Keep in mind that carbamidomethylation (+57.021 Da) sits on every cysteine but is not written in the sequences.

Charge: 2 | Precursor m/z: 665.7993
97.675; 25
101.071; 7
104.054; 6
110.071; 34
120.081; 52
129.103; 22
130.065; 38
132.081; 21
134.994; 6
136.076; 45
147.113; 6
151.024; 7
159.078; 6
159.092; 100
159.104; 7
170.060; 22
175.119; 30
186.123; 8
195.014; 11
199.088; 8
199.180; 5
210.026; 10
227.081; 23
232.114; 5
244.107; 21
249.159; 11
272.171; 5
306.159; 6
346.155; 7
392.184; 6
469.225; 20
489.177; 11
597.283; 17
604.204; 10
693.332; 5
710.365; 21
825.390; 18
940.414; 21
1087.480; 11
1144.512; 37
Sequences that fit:
* WGFDDLQYMR (confidence 0.99)
Modifications: none
Calculated mass: 1329.5812 Da
Precursor error: +2.1 ppm
Intensity explained: 57%
Backbone bonds with an ion: 9 of 9
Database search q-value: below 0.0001
Protein's organism: Leishmania tarentolae
Measured neutral mass: 1329.584 Da
Interpreted peaks:
imm. Q 101.071
imm. M 104.054
imm. F 120.081
imm. Y 136.076
imm. W 159.092
y1 175.119
b2 244.107
y2 306.159
y3 469.225
y4 597.283
y5-17 693.332
y5 710.365
y6 825.390
y7 940.414
y8 1087.480
y9 1144.512

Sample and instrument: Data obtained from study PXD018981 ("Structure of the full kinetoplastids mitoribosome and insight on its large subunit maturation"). The study covers Leishmania tarentolae and Trypanosoma cruzi cruzi. Proteolysis was carried out with trypsin. Precursors were fragmented using HCD; instrument: Q Exactive.